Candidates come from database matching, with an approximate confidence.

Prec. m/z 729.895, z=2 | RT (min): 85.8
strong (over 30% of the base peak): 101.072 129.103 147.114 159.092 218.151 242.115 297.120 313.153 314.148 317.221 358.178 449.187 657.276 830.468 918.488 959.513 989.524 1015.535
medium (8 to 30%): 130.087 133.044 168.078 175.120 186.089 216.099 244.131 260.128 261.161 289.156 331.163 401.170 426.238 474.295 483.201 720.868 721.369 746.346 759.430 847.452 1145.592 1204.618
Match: TGTALPDETVDVLK
Confidence in the match: fairly high, 90%
Modified residues: none
Formula: C63H107N15O24
Share of listed intensity explained: 35%
Bonds covered: 6 of 13
Protein: homoisocitrate dehydrogenase (LYS12, Q5A9D9)
Taxon: Candida albicans
Observed mass: 1457.775 Da
Peak annotations: y1 (147.114); y4 (474.295); y8 (918.488); y9 (1015.535); b3 (260.128); b4 (331.163); y1-H2O (129.103); y1-NH3 (130.087); b3-H2O (242.115); b4-H2O (313.153); b5-H2O (426.238); PDETVD internal (657.276)
Likely also present: QGQWEAAEEIVAK (2+), giving b2 (186.089); y2 (218.151); b3 (314.148); y3 (317.221); y7 (759.430); y8 (830.468); y9 (959.513); y10 (1145.592)

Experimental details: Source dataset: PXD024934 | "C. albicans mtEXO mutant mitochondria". The specimen is from Candida albicans. The sample: material: isolated mitochondria; extract: FASP trypsin digest. The protease here was trypsin. Setup: LTQ Orbitrap Elite, HCD.